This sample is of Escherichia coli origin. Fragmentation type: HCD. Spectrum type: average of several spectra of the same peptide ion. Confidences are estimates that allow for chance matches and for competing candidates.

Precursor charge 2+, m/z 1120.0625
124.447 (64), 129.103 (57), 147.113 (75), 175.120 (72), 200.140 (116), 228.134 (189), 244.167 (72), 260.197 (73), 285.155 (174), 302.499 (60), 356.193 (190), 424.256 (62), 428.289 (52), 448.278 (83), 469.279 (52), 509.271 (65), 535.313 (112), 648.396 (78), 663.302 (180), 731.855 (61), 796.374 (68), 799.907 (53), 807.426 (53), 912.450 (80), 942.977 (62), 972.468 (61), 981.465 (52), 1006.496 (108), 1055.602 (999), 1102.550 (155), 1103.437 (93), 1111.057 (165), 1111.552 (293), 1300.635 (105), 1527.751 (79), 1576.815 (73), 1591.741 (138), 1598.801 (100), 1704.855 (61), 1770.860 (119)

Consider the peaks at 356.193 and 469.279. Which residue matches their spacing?
Delta = 113.086; match: leucine or isoleucine (L/I) (residue mass 113.084).

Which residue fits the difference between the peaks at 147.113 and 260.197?
The two peaks differ by 113.084; this matches leucine or isoleucine (L/I), residue mass 113.084.

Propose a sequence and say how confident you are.
NLGALGDAGAVTTNNAELSSTIK plus a sodium ion in place of a proton (+21.982 Da), site not determined (very strong, 99%)

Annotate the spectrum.
y1-H2O (129.103), y1 (147.113), a2 (200.140), b2 (228.134), y2 (260.197), b3 (285.155), b4 (356.193), y4 (448.278), b5 (469.279), b6-NH3 (509.271), y5 (535.313), y6 (648.396), y16^2+ (799.907), y21^2+ (1006.496), prec-H2O^2+ (1111.057), prec-NH3^2+ (1111.552), y12 (1300.635), y15 (1527.751), b17 (1591.741), y16 (1598.801), y18 (1770.860)